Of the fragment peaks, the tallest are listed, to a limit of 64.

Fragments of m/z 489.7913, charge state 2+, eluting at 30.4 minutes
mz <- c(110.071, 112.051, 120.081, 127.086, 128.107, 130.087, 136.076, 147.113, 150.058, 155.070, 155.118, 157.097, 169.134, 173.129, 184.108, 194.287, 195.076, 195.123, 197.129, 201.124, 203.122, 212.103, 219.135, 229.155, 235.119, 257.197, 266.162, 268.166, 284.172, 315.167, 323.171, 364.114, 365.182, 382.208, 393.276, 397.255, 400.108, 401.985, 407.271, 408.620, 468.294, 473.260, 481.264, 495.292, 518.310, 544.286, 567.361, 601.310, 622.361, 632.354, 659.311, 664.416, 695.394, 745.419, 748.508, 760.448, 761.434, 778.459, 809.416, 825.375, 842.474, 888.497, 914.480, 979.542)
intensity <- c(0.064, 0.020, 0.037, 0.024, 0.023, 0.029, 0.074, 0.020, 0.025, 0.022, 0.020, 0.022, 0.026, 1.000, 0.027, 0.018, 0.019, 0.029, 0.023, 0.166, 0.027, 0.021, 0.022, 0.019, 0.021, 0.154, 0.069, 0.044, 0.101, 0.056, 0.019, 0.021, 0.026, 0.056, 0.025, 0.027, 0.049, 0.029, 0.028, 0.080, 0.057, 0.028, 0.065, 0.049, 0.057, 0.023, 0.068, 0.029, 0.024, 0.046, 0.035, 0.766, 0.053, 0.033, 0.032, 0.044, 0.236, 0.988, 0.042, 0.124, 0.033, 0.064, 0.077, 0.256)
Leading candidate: TVNPVAIHK - very strong
Modified residues: none | Chemical formula: C44H75N13O12 | Theoretical neutral mass: 977.5658 Da | Precursor error: +2.3 ppm | Explained intensity: 67% | Bonds covered: 7 of 8 | Source protein: Zinc finger protein GLI2 (GLI2, P10070) | Species: Homo sapiens | Observed mass: 977.568 Da | Order taken from the database: T1-V2
Fragment matches: 173.129 a2 | 778.459 y7 | 664.416 y6 | 761.434 y7-17 | 201.124 b2 | 284.172 y2 | 266.162 y2-18 | 567.361 y5 | 110.071 immonium H | 468.294 y4 | 518.310 int PVAIH | 315.167 b3 | 382.208 int NPVA | 268.166 int PVA | 130.087 y1-17 | 397.255 y3 | 184.108 int NP-28 | 169.134 int PV-28 | 197.129 int PV | 212.103 int NP | 147.113 y1

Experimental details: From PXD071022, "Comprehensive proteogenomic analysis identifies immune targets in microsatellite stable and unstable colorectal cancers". The sample is from Homo sapiens. HLA class I immunopeptidomics of primary colorectal tumours was combined with matched RNA-seq. The aim was to find tumour-associated and aberrantly expressed tumour-specific antigens, and to test whether microsatellite-stable tumours are antigen poor compared with microsatellite-unstable ones. Each tumour gave one immunoprecipitation, injected twice. Recorded for this sample: material: primary tumor tissue (colon); clinical group: colorectal adenocarcinoma; extract: HLA class I peptides (W6/32 immunoprecipitation). These are peptides measured without any protease digest. Instrument | Orbitrap Ascend.